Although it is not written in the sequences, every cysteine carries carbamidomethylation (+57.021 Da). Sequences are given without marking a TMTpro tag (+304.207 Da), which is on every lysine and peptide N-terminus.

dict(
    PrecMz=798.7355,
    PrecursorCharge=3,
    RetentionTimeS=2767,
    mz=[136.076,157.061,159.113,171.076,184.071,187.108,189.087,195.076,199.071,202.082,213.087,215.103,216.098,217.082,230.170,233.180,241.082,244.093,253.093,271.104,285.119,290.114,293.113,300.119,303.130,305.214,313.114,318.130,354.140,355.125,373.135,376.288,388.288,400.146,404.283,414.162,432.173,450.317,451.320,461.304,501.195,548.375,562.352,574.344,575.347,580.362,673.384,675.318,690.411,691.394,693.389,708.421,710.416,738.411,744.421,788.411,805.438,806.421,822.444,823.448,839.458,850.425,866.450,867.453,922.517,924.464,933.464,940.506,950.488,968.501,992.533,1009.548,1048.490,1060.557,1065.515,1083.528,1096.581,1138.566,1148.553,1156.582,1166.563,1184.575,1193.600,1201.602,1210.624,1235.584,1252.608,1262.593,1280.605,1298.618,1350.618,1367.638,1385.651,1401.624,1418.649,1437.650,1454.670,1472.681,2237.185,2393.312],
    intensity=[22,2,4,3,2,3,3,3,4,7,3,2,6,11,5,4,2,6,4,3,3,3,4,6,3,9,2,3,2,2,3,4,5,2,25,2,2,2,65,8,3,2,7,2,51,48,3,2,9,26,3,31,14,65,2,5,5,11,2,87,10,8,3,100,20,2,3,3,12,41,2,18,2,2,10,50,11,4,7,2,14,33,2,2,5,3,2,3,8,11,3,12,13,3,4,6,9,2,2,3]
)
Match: VGNYETDTNSSVDQEK (confidence 99%)
Formula: C88[13C]14H162N22[15N]4O39 | Calculated mass: 2393.1844 Da | Backbone bonds with an ion: 15 of 15 | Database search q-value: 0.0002 | Observed mass: 2393.185 Da | Stretches of unproven order: none
Identified fragments: Y immonium (136.076) | internal SV-CO (159.113) | internal NS-H2O (184.071) | internal SV (187.108) | internal TD-CO (189.087) | internal TD-H2O (199.071) | internal NS (202.082) | internal VD (215.103) | internal TN (216.098) | internal TD (217.082) | internal DQ (244.093) | internal TNS-H2O (285.119) | internal YE (293.113) | internal TDT-H2O (300.119) | internal TNS (303.130) | intact tag (305.214) | internal TDT (318.130) | internal DQE-H2O (355.125) | internal DQE (373.135) | a1 (376.288) | b1 (404.283) | internal TDTN (432.173) | y1 (451.320) | b2 (461.304) | y2-H2O (562.352) | b3 (575.347) | y2 (580.362) | y3-H2O (690.411) | y3-NH3 (691.394) | y3 (708.421) | a4 (710.416) | b4 (738.411) | y4-H2O (805.438) | y4-NH3 (806.421) | y4 (823.448) | a5 (839.458) | b5-NH3 (850.425) | b5 (867.453) | y5 (922.517) | a6 (940.506) | b6-H2O (950.488) | b6 (968.501) | y6 (1009.548) | b7-H2O (1065.515) | b7 (1083.528) | y7 (1096.581) | a8 (1156.582) | b8-H2O (1166.563) | b8 (1184.575) | y8-NH3 (1193.600) | y8 (1210.624) | b9-H2O (1280.605) | b9 (1298.618) | b10-H2O (1367.638) | b10 (1385.651) | b11-H2O (1454.670) | b11 (1472.681)

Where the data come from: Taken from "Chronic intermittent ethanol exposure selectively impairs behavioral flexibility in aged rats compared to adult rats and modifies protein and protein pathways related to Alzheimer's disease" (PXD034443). Material from Rattus norvegicus was analysed. Conditions of this sample: material: hippocampus; time: aged (70 weeks old at start); tmt mix: ethanol gavage and water gavage rats; fraction: 14. Proteins were proteolysed with trypsin. Spectrometer: Q Exactive HF.